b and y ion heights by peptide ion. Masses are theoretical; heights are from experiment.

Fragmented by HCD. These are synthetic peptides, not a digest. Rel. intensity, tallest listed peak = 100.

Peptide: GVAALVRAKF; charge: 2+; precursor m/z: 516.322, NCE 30
157.097 -> I=64 <b2+>
166.086 -> I=28 <y1+>
228.134 -> I=65 <b3+>
294.181 -> I=8 <y2+>
299.171 -> I=34 <b4+>
367.240 -> I=16 <y6++>
402.758 -> I=35 <y7++>
412.255 -> I=13 <b5+>
433.782 -> I=4 <b9++>
438.277 -> I=100 <y8++>
487.811 -> I=6 <y9++>
511.324 -> I=4 <b6+>
521.319 -> I=19 <y4+>
620.388 -> I=59 <y5+>
667.425 -> I=6 <b7+>
733.472 -> I=67 <y6+>
738.462 -> I=10 <b8+>
804.509 -> I=68 <y7+>
866.557 -> I=9 <b9+>
875.546 -> I=99 <y8+>

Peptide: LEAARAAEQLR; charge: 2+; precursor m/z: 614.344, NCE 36
175.119 -> I=71 <y1+>
243.134 -> I=56 <b2+>
288.203 -> I=7 <y2+>
314.171 -> I=19 <b3+>
385.208 -> I=2 <b4+>
416.262 -> I=27 <y3+>
422.243 -> I=8 <y7++>
457.762 -> I=3 <y8++>
470.746 -> I=3 <b9++>
493.281 -> I=100 <y9++>
541.309 -> I=17 <b5+>
545.304 -> I=12 <y4+>
557.802 -> I=3 <y10++>
616.341 -> I=30 <y5+>
683.383 -> I=9 <b7+>
687.378 -> I=64 <y6+>
812.426 -> I=55 <b8+>
940.485 -> I=42 <b9+>
1053.569 -> I=19 <b10+>

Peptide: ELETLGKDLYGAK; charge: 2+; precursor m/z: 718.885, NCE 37
147.113 -> I=32 <y1+>
218.150 -> I=18 <y2+>
243.134 -> I=57 <b2+>
275.171 -> I=40 <y3+>
372.177 -> I=16 <b3+>
426.235 -> I=7 <y8++>
438.235 -> I=44 <y4+>
473.224 -> I=9 <b4+>
482.777 -> I=9 <y9++>
533.301 -> I=11 <y10++>
551.319 -> I=36 <y5+>
586.308 -> I=2 <b5+>
597.822 -> I=6 <y11++>
654.364 -> I=5 <y12++>
666.346 -> I=37 <y6+>
794.441 -> I=18 <y7+>
851.462 -> I=100 <y8+>
886.452 -> I=7 <b8+>
964.546 -> I=37 <y9+>
999.536 -> I=3 <b9+>
1065.594 -> I=29 <y10+>
1194.636 -> I=18 <y11+>

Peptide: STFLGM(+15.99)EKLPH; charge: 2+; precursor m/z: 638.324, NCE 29
156.077 -> I=100 <y1+>
189.087 -> I=14 <b2+>
253.130 -> I=94 <y2+>
336.155 -> I=35 <b3+>
366.214 -> I=12 <y3+>
414.208 -> I=10 <y7++>
449.239 -> I=6 <b4+>
470.750 -> I=27 <y8++>
494.309 -> I=4 <y4+>
544.284 -> I=41 <y9++>
594.808 -> I=8 <y10++>
623.351 -> I=8 <y5+>
770.387 -> I=8 <y6+>
782.339 -> I=4 <b7+>
827.408 -> I=63 <y7+>
910.434 -> I=4 <b8+>
940.492 -> I=24 <y8+>
1023.518 -> I=29 <b9+>
1087.560 -> I=12 <y9+>
1120.571 -> I=8 <b10+>

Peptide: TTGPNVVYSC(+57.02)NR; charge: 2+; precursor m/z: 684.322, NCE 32
175.119 -> I=2 <y1+>
203.103 -> I=5 <b2+>
289.162 -> I=2 <y2+>
449.193 -> I=5 <y3+>
471.220 -> I=1 <b5+>
536.225 -> I=26 <y4+>
554.764 -> I=9 <y9++>
570.288 -> I=4 <b6+>
583.275 -> I=4 <y10++>
669.357 -> I=1 <b7+>
699.288 -> I=82 <y5+>
798.356 -> I=100 <y6+>
897.425 -> I=22 <y7+>
1011.468 -> I=12 <y8+>
1108.520 -> I=9 <y9+>
1165.542 -> I=20 <y10+>

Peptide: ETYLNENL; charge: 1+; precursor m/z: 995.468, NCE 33
231.098 -> I=49 <b2+>
246.145 -> I=47 <y2+>
394.161 -> I=100 <b3+>
489.230 -> I=60 <y4+>
507.245 -> I=22 <b4+>
750.330 -> I=24 <b6+>

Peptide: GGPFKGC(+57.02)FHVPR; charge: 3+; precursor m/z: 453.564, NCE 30
115.050 -> I=12 <b2+>
175.119 -> I=23 <y1+>
212.103 -> I=16 <b3+>
254.653 -> I=24 <y4++>
272.172 -> I=69 <y2+>
328.187 -> I=7 <y5++>
359.171 -> I=3 <b4+>
371.240 -> I=59 <y3+>
408.203 -> I=4 <y6++>
436.713 -> I=59 <y7++>
494.727 -> I=13 <b9++>
500.761 -> I=100 <y8++>
508.299 -> I=49 <y4+>
574.295 -> I=72 <y9++>
622.821 -> I=32 <y10++>
655.367 -> I=15 <y5+>
704.318 -> I=11 <b7+>
815.398 -> I=5 <y6+>
851.387 -> I=15 <b8+>
872.420 -> I=43 <y7+>
988.446 -> I=3 <b9+>
1000.515 -> I=4 <y8+>

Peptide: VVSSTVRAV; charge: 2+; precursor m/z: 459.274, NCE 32
199.144 -> I=16 <b2+>
286.176 -> I=1 <b3+>
345.224 -> I=2 <y3+>
444.293 -> I=4 <y4+>
545.341 -> I=6 <y5+>
632.373 -> I=11 <y6+>
719.405 -> I=100 <y7+>
800.462 -> I=1 <b8+>
818.473 -> I=9 <y8+>

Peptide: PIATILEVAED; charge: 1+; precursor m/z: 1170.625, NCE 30
211.144 -> I=43 <b2+>
282.181 -> I=74 <b3+>
383.229 -> I=100 <b4+>
496.313 -> I=63 <b5+>
609.397 -> I=50 <b6+>
738.440 -> I=65 <b7+>
837.508 -> I=32 <b8+>

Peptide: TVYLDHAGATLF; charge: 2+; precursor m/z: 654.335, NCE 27
166.086 -> I=69 <y1+>
201.123 -> I=67 <b2+>
279.170 -> I=33 <y2+>
364.187 -> I=13 <b3+>
380.218 -> I=2 <y3+>
464.730 -> I=4 <b9++>
477.271 -> I=1 <b4+>
515.254 -> I=10 <b10++>
554.277 -> I=4 <y10++>
571.796 -> I=2 <b11++>
579.314 -> I=2 <y6+>
592.298 -> I=1 <b5+>
716.373 -> I=5 <y7+>
729.357 -> I=9 <b6+>
800.394 -> I=13 <b7+>
831.400 -> I=13 <y8+>
857.415 -> I=7 <b8+>
928.452 -> I=30 <b9+>
944.484 -> I=18 <y9+>
1029.500 -> I=68 <b10+>
1107.547 -> I=100 <y10+>
1142.584 -> I=23 <b11+>